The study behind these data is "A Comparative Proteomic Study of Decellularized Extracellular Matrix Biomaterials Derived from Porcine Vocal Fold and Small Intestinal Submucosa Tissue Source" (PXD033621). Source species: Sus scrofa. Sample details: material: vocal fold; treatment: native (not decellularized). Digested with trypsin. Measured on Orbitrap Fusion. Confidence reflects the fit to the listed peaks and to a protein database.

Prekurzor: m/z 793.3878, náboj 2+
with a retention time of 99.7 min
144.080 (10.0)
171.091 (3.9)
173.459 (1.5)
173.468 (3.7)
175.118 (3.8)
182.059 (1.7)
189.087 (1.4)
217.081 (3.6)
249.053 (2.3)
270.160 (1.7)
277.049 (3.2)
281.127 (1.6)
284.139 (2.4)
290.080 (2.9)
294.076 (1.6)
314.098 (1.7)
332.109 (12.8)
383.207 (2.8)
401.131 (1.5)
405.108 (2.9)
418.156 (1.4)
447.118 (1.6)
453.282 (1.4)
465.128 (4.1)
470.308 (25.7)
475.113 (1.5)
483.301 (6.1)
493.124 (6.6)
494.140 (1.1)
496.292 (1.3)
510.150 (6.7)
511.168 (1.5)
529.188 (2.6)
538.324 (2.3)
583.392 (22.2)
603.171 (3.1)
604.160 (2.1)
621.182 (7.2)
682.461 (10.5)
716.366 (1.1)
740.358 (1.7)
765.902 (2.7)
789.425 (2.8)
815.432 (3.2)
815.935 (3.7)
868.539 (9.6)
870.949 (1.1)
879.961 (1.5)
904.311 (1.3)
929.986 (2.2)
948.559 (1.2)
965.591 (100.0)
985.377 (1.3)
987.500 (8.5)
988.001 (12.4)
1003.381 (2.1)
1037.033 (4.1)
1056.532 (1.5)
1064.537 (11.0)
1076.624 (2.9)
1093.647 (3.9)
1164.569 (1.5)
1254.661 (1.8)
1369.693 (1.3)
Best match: TDDC[+58.0055]QPWVLPVVR
Certainty: 99%
Modified residues: carboxymethylation on C4
Chemical formula: C70H108N18O22S
Mass error: +0.3 ppm
Explained intensity: 71%
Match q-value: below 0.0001
Observed mass: 1584.761 Da
Order taken from the database: T1-D2, P10-V12
Ions assigned: 965.59 y8; 470.31 y4; 583.39 y5; 332.11 b3; 682.46 y6; 868.54 y7; 621.18 b5; 493.12 b4; 483.30 y8++; 465.13 a4; 1093.65 y9; 175.12 y1; 217.08 b2; 277.05 DC[+58.0055] internal; 603.17 b5-H2O; 1076.62 y9-NH3; 405.11 DC[+58.0055]Q internal; 290.08 C[+58.0055]Q internal; 383.21 PWV internal; 284.14 PW internal; 249.05 DC[+58.0055]-CO internal; 604.16 b5-NH3; 1003.38 b8; 1254.66 y10; 314.10 b3-H2O; 475.11 b4-H2O; 453.28 y4-NH3; 189.09 a2; 1369.69 y11; 904.31 b7; 496.29 PWVL internal; 985.38 b8-H2O; 948.56 y8-NH3